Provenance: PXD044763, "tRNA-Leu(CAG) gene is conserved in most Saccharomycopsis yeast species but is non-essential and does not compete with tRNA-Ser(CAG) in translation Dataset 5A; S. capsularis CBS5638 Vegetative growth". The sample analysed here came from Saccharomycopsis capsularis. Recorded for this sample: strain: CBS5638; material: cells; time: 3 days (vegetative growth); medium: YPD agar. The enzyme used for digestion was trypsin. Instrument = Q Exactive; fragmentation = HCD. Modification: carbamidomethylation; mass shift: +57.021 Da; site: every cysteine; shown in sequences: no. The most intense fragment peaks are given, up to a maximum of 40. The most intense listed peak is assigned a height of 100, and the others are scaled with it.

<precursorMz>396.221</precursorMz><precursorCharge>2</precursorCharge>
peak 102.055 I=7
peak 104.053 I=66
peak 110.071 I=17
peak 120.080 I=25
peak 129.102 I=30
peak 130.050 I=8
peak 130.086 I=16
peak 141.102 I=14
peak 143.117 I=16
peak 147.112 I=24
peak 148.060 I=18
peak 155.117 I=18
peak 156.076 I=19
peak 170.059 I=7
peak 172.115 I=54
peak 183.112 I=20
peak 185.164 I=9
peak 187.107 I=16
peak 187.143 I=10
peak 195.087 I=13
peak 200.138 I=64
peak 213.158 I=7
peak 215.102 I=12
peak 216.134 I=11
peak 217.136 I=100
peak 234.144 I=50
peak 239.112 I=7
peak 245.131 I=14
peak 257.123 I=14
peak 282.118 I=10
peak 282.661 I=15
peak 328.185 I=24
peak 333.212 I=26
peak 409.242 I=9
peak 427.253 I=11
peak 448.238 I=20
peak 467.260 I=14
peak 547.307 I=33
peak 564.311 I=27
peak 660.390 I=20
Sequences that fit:
* MLVDVSK, probability 99%
Mods: none; Molecular formula: C34H62N8O11S; Calculated mass: 790.4259 Da; Protein: T-complex protein 1 subunit delta (DASC09_012760, A0AAV5QGW1); Position in protein: 83-89; Neutral mass: 790.427 Da; Order not fixed by the main ion series: none
Ions assigned: y1 147.112, y2 234.144, y3 333.212, y4 448.238, y5 547.307, y6 660.390, b2 245.131, y1-H2O 129.102, y1-NH3 130.086, y2-H2O 216.134, a2 217.136, int(LV-CO) 185.164, int(VS) 187.107, int(LV) 213.158, int(VD) 215.102, int(LVD) 328.185, int(LVDV) 427.253, immonium M 104.053